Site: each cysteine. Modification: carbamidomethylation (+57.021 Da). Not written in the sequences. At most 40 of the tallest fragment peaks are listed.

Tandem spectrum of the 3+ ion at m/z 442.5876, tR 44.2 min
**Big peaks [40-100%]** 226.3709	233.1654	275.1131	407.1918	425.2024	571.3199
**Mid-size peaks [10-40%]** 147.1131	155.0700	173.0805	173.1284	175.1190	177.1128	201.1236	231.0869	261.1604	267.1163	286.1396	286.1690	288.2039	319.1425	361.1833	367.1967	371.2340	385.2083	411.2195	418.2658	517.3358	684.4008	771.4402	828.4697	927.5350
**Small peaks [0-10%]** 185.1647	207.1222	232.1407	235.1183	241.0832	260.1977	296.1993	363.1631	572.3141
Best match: TVPLSGSILPVWG (confidence 0.95)
Modifications: none
Cleavages seen: 6 of 12
Observed mass: 1324.741 Da
Order taken from the database: T1-V2, P3-S5, L9-P10, V11-G13
Marked peaks:
361.18 y3 +VWG
571.32 y5 +LP
684.40 y6 +I
771.44 y7 +S
828.47 y8 +G
201.12 b2 +TV
173.13 a2

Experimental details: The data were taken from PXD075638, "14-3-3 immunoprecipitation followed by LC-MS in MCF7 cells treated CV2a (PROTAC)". The sample under study is from Homo sapiens. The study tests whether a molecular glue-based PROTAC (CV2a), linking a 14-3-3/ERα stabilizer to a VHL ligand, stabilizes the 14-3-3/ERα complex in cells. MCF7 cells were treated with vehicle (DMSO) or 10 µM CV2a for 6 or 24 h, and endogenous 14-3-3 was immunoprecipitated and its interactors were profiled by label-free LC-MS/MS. Sample conditions: strain: MCF7; material: cells; extract: pan-14-3-3 immunoprecipitation. Protease used: trypsin. Instrument: Orbitrap Exploris 480; fragmentation: HCD.